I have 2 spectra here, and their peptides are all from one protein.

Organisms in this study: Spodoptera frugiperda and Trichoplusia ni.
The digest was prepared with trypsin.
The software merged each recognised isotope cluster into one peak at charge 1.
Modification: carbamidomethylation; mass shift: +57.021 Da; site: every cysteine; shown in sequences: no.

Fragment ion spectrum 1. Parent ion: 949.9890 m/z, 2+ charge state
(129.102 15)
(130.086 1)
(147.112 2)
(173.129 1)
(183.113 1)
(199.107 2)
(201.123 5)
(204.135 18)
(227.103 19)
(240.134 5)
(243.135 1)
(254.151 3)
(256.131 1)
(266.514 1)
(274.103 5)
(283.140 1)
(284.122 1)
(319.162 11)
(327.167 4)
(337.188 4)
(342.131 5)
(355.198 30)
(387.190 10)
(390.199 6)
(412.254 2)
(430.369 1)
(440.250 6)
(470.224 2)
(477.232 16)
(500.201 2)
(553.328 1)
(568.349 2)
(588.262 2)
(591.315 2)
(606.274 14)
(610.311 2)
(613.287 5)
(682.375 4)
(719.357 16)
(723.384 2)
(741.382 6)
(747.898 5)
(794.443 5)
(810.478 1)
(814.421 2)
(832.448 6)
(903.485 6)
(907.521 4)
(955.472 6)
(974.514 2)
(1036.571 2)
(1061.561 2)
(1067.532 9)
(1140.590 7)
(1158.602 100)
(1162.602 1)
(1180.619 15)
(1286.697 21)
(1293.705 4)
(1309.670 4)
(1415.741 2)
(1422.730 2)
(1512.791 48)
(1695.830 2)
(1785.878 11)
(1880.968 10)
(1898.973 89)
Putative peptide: ISADPEKPSAAIIESADGK (confidence 0.99)
Matched peaks: 1158.602 [y(12)], 1898.973 [parent], 1512.791 [y(15)], 355.198 [internal PEK], 1286.697 [y(13)], 227.103 [internal PE], 204.135 [y(2)], 477.232 [y(5)], 719.357 [y(7)], 1180.619 [b(12)], 129.102 [y(1)-H2O], 606.274 [y(6)], 1785.878 [y(18)], 319.162 [y(3)], 387.190 [b(4)], 1067.532 [b(11)], 1140.590 [y(12)-H2O], 903.485 [y(9)], 741.382 [b(7)], 390.199 [y(4)], 832.448 [y(8)], 440.250 [internal PSAAI], 613.287 [b(6)], 342.131 [internal DPE], 201.123 [b(2)], 274.103 [internal SAD], 747.898 [y(15)-H2O^2], 327.167 [internal PSAA], 337.188 [internal PEK-H2O], 1293.705 [b(13)], 254.151 [b(3)-H2O], 1695.830 [b(17)], 1422.730 [b(14)], 1061.561 [y(11)], 147.112 [y(1)], 974.514 [y(10)], 1415.741 [y(14)], 588.262 [y(6)-H2O], 814.421 [y(16)^2], 199.107 [internal PE-CO], 470.224 [internal DPEK], 183.113 [b(2)-H2O], 1162.602 [b(12)-H2O], 243.135 [internal IE], 173.129 [a(2)], 130.086 [y(1)-NH3], 256.131 [internal PSA]

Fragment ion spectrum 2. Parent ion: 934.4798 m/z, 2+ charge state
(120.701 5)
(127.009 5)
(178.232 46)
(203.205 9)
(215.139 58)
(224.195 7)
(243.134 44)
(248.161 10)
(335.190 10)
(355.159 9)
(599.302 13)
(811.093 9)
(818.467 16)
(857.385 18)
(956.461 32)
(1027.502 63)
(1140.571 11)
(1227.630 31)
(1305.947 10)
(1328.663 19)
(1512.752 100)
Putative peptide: EILPSTSIAVEEYTSTK (confidence 0.99)
Matched peaks: 1512.752 [y(14)], 1027.502 [y(9)], 215.139 [a(2)], 243.134 [b(2)], 956.461 [y(8)], 1227.630 [y(11)], 1328.663 [y(12)], 857.385 [y(7)], 599.302 [y(5)], 1140.571 [y(10)], 248.161 [y(2)], 335.190 [y(3)]

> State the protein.
Flocculation protein FLO11 (LOC113504399, A0A7E5WQ43, Trichoplusia ni).

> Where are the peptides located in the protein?
ISADPEKPSAAIIESADGK (654-672), EILPSTSIAVEEYTSTK (688-704).

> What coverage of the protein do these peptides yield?
Sequence coverage: 36/1030 residues, 3%.